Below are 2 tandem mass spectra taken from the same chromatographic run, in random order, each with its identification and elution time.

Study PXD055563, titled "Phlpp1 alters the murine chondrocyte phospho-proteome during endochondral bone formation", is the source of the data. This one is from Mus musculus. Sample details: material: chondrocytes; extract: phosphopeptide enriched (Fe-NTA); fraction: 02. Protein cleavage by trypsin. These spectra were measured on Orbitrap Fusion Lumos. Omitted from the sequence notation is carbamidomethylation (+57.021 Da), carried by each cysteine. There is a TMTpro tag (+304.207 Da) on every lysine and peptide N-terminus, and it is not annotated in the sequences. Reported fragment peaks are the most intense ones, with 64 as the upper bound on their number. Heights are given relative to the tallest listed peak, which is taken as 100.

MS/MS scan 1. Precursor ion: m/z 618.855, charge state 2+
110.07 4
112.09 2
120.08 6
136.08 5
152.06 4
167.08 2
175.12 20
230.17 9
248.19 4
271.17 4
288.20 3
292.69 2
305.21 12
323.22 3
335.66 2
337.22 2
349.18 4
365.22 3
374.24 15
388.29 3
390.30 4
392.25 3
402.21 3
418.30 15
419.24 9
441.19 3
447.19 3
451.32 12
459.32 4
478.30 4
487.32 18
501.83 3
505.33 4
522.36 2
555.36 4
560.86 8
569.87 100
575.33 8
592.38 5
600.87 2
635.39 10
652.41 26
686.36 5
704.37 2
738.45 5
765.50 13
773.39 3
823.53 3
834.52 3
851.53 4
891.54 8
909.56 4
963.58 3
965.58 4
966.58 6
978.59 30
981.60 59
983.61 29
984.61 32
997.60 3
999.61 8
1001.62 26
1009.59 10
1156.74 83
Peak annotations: 175.12 [y(1) +R]; 288.20 [y(2) +L]; 555.36 [y(5) +PGL]; 652.41 [y(6) +P]; 765.50 [y(7) +L]; 271.17 [y(2)-NH3]; 635.39 [y(6)-NH3]; 487.32 [b(2)-H3PO4]; 738.45 [b(5)-H3PO4]; 851.53 [b(6)-H3PO4]; 569.87 [parent-H3PO4++]; 365.22 [int. LPPG]; 478.30 [int. PPGLL]; 112.09 [imm(R-NH3)]; 305.21 [cleaved tag]
Leading candidate: S(+79.97)LPPGLLR (confidence 99%)
RT (min): 92.2

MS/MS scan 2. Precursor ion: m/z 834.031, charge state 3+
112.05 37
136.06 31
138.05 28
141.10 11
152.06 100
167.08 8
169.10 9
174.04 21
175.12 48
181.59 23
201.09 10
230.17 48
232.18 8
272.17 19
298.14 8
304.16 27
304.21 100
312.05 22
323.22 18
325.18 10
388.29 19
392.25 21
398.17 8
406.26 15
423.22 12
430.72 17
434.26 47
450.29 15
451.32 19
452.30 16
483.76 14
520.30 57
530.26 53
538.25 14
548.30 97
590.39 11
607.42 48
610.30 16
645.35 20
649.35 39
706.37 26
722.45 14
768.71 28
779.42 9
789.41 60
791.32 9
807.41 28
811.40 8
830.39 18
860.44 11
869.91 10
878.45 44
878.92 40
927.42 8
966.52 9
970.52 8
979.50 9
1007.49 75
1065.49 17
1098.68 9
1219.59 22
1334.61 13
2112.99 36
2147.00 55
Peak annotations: 175.12 [y(1) +R]; 607.42 [y(2) +K]; 304.21 [y(2)++]; 722.45 [y(3) +D]; 966.52 [y(5) +ED]; 483.76 [y(5)++]; 434.26 [b(1) +E]; 548.30 [b(2) +N]; 645.35 [b(3) +P]; 970.52 [b(6) +PVE]; 590.39 [y(2)-NH3]; 406.26 [a(1)]; 520.30 [a(2)]; 423.22 [int. PPVE]; 538.25 [int. PPVED]
Leading candidate: ENPPVEDS(+79.97)S(+79.97)DEDDKR (confidence 99%)
RT (min): 49.6